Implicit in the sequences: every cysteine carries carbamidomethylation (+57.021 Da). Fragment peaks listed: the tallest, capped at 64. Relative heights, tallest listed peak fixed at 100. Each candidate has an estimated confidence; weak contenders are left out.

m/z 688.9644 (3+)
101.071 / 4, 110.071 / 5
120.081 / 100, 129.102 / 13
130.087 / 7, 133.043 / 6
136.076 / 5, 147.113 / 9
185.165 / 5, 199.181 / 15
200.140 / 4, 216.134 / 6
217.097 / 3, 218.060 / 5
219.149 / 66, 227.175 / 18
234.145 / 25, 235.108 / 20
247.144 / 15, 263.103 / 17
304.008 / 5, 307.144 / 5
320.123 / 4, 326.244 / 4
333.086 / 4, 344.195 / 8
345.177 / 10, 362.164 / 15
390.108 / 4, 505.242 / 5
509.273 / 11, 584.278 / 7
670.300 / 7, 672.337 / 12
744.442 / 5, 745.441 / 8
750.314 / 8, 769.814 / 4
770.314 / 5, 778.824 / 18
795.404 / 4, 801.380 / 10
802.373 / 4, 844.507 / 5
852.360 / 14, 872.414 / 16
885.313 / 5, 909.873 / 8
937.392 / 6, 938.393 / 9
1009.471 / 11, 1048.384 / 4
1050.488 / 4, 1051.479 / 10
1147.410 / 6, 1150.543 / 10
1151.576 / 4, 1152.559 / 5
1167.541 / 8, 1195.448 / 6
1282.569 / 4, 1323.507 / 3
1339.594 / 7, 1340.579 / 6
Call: VFDFGCGN(deam)GTHAEYFQSK (confidence 99%)
PTMs: deamidation on N8; Precursor error: +1.5 ppm; Share of listed intensity explained: 68%; Backbone bonds with an ion: 12 of 17; Neutral mass: 2063.871 Da
Peak labels:
147.113: y1
234.145: y2
509.273: y4
672.337: y5
801.380: y6
872.414: y7
1009.471: y8
505.242: y8(2+)
1167.541: y10
584.278: y10(2+)
1282.569: y11
1339.594: y12
670.300: y12(2+)
750.314: y13(2+)
909.873: y16(2+)
247.144: b2
129.102: y1-H2O
130.087: y1-NH3
216.134: y2-H2O
344.195: y3-H2O
345.177: y3-NH3
770.314: y14-NH3(2+)
219.149: a2
218.060: internal-GC
235.108: internal-FD-CO
263.103: internal-FD
320.123: internal-DFG
333.086: internal-CGN(deam)
390.108: internal-GCGN(deam)
101.071: immonium Q
110.071: immonium H
120.081: immonium F
133.043: immonium C(cam)
136.076: immonium Y

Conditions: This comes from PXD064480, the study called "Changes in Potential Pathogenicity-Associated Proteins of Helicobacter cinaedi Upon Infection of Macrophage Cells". This one is from Helicobacter cinaedi CCUG 18818 = ATCC BAA-847. Conditions of this sample: strain: ATCC BAA-847. Protein cleavage by trypsin. The instrument used was Q Exactive HF.